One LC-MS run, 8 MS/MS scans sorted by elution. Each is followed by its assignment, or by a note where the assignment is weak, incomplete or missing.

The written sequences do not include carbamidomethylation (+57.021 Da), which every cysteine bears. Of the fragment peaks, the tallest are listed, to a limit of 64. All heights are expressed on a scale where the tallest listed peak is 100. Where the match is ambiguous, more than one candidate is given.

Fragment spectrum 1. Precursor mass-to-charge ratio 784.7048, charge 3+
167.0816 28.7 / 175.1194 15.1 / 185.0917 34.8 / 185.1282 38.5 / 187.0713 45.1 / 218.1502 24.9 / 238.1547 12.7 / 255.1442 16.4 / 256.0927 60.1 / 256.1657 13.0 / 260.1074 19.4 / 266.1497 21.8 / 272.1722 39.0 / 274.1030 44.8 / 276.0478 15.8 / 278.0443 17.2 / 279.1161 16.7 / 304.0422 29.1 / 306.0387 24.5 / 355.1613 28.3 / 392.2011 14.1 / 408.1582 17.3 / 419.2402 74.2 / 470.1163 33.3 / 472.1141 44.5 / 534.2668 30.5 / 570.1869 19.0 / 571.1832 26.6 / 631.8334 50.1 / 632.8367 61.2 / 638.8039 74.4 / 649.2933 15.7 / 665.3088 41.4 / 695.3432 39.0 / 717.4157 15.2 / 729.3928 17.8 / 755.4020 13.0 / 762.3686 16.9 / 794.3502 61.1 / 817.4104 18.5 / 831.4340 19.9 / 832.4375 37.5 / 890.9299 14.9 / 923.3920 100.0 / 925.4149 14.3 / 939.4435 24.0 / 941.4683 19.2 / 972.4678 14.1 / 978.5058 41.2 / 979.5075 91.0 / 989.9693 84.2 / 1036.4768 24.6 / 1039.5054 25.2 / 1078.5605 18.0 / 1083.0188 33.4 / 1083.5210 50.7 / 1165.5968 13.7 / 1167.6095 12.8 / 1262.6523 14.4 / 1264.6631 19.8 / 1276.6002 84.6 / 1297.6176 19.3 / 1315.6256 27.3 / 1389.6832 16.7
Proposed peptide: DASVTVRPDWSTIEEMDFPR as its M+1 isotope, 0.99
What each peak is:
m/z 923.39: y7
m/z 989.97: y16^2+
m/z 419.24: y3
m/z 794.35: y6
m/z 256.09: b3-H2O
m/z 1083.52: y18^2+ 13C
m/z 187.07: b2
m/z 274.10: b3
m/z 665.31: y5
m/z 272.17: y2
m/z 1083.02: y18^2+
m/z 534.27: y4
m/z 355.16: b4-H2O
m/z 1315.63: b12
m/z 1039.51: y17^2+
m/z 1036.48: y8
m/z 939.44: y15^2+
m/z 1297.62: b12-H2O
m/z 941.47: b9
m/z 729.39: b7
m/z 255.14: y2-NH3
m/z 175.12: y1

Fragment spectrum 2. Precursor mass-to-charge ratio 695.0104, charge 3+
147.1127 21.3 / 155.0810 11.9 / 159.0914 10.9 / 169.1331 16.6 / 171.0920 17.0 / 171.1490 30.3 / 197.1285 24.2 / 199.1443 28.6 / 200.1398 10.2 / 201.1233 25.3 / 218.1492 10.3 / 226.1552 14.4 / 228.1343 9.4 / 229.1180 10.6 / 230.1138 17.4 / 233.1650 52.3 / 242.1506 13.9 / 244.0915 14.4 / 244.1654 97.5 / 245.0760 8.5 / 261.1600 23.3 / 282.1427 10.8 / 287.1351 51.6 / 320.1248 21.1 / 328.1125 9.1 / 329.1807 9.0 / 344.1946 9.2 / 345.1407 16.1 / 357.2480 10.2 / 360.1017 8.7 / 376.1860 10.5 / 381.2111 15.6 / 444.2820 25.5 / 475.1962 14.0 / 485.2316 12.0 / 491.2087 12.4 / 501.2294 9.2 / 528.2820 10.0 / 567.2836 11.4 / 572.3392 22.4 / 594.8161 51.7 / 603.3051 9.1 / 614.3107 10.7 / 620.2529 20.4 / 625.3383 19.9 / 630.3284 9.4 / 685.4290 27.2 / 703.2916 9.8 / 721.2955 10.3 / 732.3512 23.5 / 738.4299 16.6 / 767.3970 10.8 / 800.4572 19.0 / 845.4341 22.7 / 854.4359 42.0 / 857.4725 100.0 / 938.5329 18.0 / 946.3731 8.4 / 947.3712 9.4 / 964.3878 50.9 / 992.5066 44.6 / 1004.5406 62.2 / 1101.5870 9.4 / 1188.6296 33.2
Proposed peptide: LFDDETQDLFGDLQSLPK as its M+2 isotope, 0.99
What each peak is:
m/z 857.47: y8
m/z 244.17: y2
m/z 1004.54: y9
m/z 233.17: a2
m/z 964.39: b8
m/z 685.43: y6
m/z 444.28: y4
m/z 201.12: SL internal
m/z 261.16: b2
m/z 572.34: y5
m/z 147.11: y1
m/z 320.12: FGD internal
m/z 620.25: b5
m/z 800.46: y7
m/z 230.11: TQ internal
m/z 345.14: TQD internal
m/z 226.16: y2-H2O
m/z 244.09: QD internal
m/z 242.15: LQ internal
m/z 491.21: b4
m/z 229.12: DL internal
m/z 376.19: b3
m/z 721.30: b6
m/z 357.25: y3
m/z 703.29: b6-H2O
m/z 947.37: b8-NH3
m/z 329.18: LQS internal
m/z 360.10: DDE internal
m/z 245.08: DE internal
m/z 946.37: b8-H2O

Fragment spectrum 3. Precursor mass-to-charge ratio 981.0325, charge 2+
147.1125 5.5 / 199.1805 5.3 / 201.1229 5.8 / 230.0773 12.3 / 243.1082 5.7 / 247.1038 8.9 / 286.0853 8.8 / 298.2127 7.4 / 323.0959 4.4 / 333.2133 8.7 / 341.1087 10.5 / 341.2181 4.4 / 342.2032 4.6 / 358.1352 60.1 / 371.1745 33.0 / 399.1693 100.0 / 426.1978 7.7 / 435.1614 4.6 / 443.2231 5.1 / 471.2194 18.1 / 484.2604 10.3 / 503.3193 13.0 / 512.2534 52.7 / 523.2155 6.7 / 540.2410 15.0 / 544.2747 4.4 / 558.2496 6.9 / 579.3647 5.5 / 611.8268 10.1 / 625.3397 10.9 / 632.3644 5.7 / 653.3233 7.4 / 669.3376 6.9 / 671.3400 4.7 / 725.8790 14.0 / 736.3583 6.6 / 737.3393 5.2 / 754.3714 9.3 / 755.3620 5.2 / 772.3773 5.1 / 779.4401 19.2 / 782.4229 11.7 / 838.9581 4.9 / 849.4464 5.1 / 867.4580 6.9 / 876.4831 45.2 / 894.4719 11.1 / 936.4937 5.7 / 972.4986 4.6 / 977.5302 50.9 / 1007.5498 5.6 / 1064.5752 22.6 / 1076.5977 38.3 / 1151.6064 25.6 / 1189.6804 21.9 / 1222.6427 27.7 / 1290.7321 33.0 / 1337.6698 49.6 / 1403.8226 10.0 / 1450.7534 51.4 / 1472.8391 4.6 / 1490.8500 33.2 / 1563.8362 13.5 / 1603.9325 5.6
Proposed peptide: N[Deamidated]NQISLTLVTPFEGLSVK, 0.70; else NN[Deamidated]QISLTLVTPFEGLSVK, 0.30
The fragments leave the site open.
What each peak is (best match):
m/z 358.14: b3
m/z 977.53: y9
m/z 876.48: y8
m/z 1076.60: y10
m/z 1490.85: y14
m/z 1290.73: y12
m/z 1189.68: y11
m/z 779.44: y7
m/z 471.22: b4
m/z 540.24: b5-H2O
m/z 503.32: y5
m/z 230.08: b2
m/z 341.11: b3-NH3
m/z 1403.82: y13
m/z 754.37: b7-H2O
m/z 333.21: y3
m/z 653.32: b6-H2O
m/z 558.25: b5
m/z 867.46: b8-H2O
m/z 201.12: IS internal
m/z 632.36: y6
m/z 243.11: NQ internal
m/z 1603.93: y15
m/z 147.11: y1
m/z 755.36: b7-NH3
m/z 772.38: b7
m/z 443.22: a4
m/z 671.34: b6
m/z 1472.84: y14-H2O
m/z 544.27: PFEGL internal

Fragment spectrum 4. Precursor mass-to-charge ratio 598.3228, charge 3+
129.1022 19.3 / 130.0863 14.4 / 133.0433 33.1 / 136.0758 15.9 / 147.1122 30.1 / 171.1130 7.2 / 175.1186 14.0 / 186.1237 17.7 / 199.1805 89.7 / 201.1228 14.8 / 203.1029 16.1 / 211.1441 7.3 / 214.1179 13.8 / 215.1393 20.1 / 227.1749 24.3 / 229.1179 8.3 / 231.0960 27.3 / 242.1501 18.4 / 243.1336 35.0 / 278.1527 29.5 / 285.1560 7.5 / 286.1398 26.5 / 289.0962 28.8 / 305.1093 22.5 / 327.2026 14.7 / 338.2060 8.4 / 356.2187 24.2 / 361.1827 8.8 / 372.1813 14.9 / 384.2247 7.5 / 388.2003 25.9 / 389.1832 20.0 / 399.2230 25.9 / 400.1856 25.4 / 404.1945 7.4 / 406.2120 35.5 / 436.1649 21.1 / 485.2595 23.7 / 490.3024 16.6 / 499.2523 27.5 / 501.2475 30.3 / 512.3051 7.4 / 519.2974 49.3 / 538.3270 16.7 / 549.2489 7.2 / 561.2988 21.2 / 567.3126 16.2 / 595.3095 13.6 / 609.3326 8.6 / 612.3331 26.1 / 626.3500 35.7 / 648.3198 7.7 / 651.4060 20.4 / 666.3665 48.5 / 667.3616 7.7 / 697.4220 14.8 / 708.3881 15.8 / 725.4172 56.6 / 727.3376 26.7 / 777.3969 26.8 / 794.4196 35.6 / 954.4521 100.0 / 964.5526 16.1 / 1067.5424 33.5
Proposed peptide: LIDGINVLCQFIQMK as its M+1 isotope, 0.99
What each peak is:
m/z 954.45: y7
m/z 199.18: a2
m/z 725.42: b7
m/z 519.30: y4
m/z 666.37: y5
m/z 626.35: b6
m/z 794.42: y6
m/z 406.21: y3
m/z 1067.54: y8
m/z 133.04: immonium C(cam)
m/z 501.25: VLCQ internal
m/z 147.11: y1
m/z 278.15: y2
m/z 289.10: CQ internal
m/z 777.40: y6-NH3
m/z 286.14: IDG internal
m/z 388.20: y3-H2O
m/z 399.22: b4
m/z 227.17: b2
m/z 436.16: CQF internal
m/z 389.18: y3-NH3
m/z 129.10: y1-H2O
m/z 242.15: IQ internal
m/z 186.12: NV-CO internal
m/z 708.39: b7-NH3
m/z 697.42: a7
m/z 201.12: ID-CO internal
m/z 327.20: INV internal
m/z 130.09: y1-NH3
m/z 214.12: NV internal
m/z 229.12: ID internal
m/z 384.22: GINV internal
m/z 285.16: GIN internal
m/z 512.31: b5
m/z 549.25: LCQF internal
m/z 171.11: GI internal

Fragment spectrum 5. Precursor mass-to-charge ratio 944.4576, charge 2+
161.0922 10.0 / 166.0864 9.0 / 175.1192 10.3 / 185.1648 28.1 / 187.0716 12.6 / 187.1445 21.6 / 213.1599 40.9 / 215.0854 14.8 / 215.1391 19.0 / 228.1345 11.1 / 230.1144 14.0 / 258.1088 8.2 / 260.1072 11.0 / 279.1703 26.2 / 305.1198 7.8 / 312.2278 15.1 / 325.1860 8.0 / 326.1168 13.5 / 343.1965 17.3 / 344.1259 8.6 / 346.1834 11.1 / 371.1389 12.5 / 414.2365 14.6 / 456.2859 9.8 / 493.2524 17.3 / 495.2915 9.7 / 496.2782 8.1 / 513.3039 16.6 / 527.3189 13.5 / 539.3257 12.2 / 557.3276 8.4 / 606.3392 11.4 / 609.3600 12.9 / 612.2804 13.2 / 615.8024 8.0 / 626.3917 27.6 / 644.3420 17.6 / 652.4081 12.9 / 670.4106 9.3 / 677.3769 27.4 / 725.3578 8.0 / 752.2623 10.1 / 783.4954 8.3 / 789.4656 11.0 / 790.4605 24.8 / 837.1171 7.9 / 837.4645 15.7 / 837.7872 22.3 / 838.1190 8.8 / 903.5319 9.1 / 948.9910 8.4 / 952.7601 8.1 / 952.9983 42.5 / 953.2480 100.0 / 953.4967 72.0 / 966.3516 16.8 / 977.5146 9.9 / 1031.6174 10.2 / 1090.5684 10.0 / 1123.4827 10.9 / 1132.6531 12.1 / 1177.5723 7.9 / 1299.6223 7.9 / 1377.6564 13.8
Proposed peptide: VIVSNIYGEDSAEMTLF, 0.99
What each peak is:
m/z 213.16: b2
m/z 185.16: a2
m/z 626.39: b6
m/z 279.17: y2
m/z 493.25: y4-H2O
m/z 513.30: b5
m/z 312.23: b3
m/z 414.24: IVSN internal
m/z 1377.66: b13
m/z 609.36: b6-NH3
m/z 495.29: b5-H2O
m/z 166.09: y1
m/z 496.28: b5-NH3
m/z 1177.57: b11

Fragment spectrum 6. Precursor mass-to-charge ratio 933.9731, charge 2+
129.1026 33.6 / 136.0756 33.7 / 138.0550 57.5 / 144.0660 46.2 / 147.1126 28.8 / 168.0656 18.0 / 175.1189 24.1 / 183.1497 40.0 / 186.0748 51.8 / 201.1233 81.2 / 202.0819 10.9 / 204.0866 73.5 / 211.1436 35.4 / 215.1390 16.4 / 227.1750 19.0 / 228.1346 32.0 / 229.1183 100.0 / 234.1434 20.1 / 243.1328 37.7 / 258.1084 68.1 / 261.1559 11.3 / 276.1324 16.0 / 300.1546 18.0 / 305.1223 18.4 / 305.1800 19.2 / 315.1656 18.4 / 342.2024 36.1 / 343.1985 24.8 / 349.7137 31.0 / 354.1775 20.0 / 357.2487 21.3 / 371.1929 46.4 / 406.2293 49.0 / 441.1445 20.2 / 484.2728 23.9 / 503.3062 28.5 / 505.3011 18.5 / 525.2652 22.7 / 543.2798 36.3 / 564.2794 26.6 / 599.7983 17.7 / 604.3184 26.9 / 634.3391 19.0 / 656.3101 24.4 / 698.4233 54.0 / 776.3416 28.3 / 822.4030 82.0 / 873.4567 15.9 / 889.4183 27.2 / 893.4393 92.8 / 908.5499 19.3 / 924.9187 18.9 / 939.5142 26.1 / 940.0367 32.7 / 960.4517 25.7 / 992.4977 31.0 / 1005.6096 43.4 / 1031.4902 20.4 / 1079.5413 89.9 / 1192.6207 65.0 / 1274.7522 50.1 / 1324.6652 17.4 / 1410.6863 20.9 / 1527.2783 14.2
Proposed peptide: DILNSMLSVAGMEVTASK as its M+1 isotope, 0.99
What each peak is:
m/z 229.12: b2
m/z 893.44: y9
m/z 1079.54: y11
m/z 822.40: y8
m/z 201.12: a2
m/z 1192.62: y12
m/z 406.23: y4
m/z 543.28: b5
m/z 342.20: b3
m/z 129.10: y1-H2O
m/z 228.13: VAG internal
m/z 992.50: y10
m/z 147.11: y1
m/z 656.31: b6-H2O
m/z 525.27: b5-H2O
m/z 1410.69: y14
m/z 234.14: y2
m/z 305.18: y3
m/z 634.34: y6
m/z 505.30: y5
m/z 315.17: LNS internal

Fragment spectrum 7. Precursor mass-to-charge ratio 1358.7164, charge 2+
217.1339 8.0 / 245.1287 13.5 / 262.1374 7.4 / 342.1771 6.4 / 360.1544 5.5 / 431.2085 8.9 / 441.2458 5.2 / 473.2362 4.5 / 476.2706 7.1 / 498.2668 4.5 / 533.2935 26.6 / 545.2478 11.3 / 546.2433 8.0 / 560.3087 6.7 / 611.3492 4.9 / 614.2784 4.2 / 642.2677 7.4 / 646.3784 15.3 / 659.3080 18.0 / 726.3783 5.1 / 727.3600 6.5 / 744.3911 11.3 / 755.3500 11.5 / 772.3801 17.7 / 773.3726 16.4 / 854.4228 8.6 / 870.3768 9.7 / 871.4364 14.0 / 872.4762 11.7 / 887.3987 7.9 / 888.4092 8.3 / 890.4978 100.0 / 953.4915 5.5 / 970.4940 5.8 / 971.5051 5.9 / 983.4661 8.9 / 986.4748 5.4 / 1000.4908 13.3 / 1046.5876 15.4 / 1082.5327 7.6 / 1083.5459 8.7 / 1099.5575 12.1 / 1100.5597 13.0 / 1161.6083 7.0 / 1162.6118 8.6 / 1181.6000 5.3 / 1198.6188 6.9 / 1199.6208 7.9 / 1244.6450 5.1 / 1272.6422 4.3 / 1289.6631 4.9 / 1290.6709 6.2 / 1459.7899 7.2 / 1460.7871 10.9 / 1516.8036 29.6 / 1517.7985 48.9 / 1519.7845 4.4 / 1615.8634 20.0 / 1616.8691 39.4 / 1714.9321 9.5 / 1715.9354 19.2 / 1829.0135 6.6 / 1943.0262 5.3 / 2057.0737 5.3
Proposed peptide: LDPFWNNLVVGGLQDGVPFLGTIDK as its M+2 isotope, 0.99
What each peak is:
m/z 890.50: y8
m/z 1517.80: y15 13C
m/z 1616.87: y16 13C
m/z 1516.80: y15
m/z 533.29: y5
m/z 1615.86: y16
m/z 1715.94: y17 13C
m/z 659.31: b5
m/z 772.38: PFWNNL internal
m/z 773.37: b6
m/z 1046.59: y10
m/z 646.38: y6
m/z 245.13: PF internal
m/z 1000.49: b8
m/z 1100.56: b9 13C
m/z 1099.56: b9
m/z 872.48: y8-H2O
m/z 755.35: b6-H2O
m/z 545.25: PFWN internal
m/z 1460.79: y14 13C
m/z 870.38: b7-NH3
m/z 1714.93: y17
m/z 983.47: b8-NH3
m/z 431.21: PFW internal
m/z 1162.61: y11 13C
m/z 888.41: b7 13C
m/z 217.13: PF-CO internal
m/z 887.40: b7
m/z 1199.62: b10 13C
m/z 1082.53: b9-NH3
m/z 262.14: y2
m/z 1459.79: y14
m/z 476.27: y4
m/z 1161.61: y11
m/z 1198.62: b10
m/z 342.18: NNL internal
m/z 1290.67: y12 13C
m/z 360.15: DPF internal
m/z 1181.60: b10-NH3
m/z 441.25: NNLV internal
m/z 1289.66: y12
m/z 473.24: b4
m/z 1272.64: y12-NH3

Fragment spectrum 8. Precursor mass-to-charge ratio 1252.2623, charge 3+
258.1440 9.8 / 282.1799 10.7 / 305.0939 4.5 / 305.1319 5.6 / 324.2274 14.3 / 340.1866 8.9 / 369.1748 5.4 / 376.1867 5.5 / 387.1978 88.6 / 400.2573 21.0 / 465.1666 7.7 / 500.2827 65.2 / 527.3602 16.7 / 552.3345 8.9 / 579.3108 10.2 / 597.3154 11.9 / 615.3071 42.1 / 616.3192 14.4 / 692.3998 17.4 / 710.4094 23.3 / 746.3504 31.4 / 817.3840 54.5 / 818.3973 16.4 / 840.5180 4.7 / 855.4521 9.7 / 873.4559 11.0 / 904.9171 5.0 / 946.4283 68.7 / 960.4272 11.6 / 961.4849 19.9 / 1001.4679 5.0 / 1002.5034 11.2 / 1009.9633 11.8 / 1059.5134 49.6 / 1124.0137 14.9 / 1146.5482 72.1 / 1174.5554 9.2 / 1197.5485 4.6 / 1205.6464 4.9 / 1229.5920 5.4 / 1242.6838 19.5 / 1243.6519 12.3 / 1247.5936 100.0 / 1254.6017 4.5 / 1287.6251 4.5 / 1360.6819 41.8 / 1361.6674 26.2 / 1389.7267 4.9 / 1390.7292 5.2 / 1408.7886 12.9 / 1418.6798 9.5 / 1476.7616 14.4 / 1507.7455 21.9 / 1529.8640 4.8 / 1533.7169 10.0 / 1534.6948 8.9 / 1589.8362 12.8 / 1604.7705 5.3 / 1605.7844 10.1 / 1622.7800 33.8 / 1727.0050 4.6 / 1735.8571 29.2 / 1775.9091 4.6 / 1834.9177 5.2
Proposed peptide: EKEPIIYEGDLMDEEQVLDFLTSLEAMDLPDR as its M+1 isotope, 0.99
What each peak is:
m/z 1247.59: y11
m/z 387.20: y3
m/z 1146.55: y10
m/z 946.43: y8
m/z 500.28: y4
m/z 817.38: y7
m/z 1059.51: y9
m/z 615.31: y5
m/z 1360.68: y12
m/z 1622.78: y14
m/z 746.35: y6
m/z 1735.86: y15
m/z 710.41: b6
m/z 1507.75: y13
m/z 692.40: b6-H2O
m/z 1124.01: b19^2+
m/z 324.23: PII internal
m/z 597.32: b5
m/z 1009.96: b17^2+
m/z 960.43: b16^2+
m/z 1002.50: b8
m/z 873.46: b7
m/z 579.31: b5-H2O
m/z 1605.78: y14-H2O 13C
m/z 1533.72: b13
m/z 258.14: b2
m/z 855.45: b7-H2O
m/z 1418.68: b12
m/z 1174.56: b10
m/z 340.19: EPI internal
m/z 376.19: LDF internal
m/z 369.17: b3-H2O
m/z 1229.59: y11-H2O
m/z 1604.77: y14-H2O
m/z 1834.92: y16
m/z 1001.47: b17-NH3^2+
m/z 1197.55: b20^2+
m/z 1287.63: b11

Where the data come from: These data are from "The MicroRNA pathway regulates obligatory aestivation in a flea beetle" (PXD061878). The sample was prepared from Psylliodes chrysocephalus. Sample details: material: whole body, adult females (pool of 4). Peptides were generated by digestion with trypsin. The fragmentation method was HCD, and the measurements were made on Q Exactive.